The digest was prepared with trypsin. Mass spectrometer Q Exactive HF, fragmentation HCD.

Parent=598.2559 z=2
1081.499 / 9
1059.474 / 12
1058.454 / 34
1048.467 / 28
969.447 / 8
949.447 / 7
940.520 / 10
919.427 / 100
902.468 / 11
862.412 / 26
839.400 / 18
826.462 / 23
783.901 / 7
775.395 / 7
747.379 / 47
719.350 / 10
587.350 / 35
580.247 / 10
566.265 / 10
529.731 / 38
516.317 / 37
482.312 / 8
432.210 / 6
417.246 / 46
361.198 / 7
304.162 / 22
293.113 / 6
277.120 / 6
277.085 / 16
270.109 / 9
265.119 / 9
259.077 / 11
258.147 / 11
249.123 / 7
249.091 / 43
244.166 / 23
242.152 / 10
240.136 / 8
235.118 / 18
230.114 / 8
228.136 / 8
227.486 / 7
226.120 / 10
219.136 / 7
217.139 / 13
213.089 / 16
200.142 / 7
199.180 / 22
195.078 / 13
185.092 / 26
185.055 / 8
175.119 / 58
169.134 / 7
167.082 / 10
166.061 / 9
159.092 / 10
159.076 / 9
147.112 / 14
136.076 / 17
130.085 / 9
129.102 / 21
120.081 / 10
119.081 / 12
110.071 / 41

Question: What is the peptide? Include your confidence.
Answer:
1) M[Oxidation]EGDC[Carbamidomethyl]AVLER, probability 0.99

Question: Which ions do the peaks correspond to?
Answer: 175.119 y1 | 304.162 y2 | 417.246 y3 | 516.317 y4 | 587.350 y5 | 747.379 y6 | 862.412 y7 | 919.427 y8 | 1048.467 y9 | 277.085 b2 | 213.089 b2-CH4SO | 259.077 b2-H2O | 270.109 b3-CH4SO | 249.091 a2

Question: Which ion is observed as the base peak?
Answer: m/z: 919.427 | Ion: y8 | Description: the last 8 residues (GDCAVLER), charge 1+

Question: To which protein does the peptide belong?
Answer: Cornulin (CRNN, A0A3Q1M0A1), residues 21 to 30.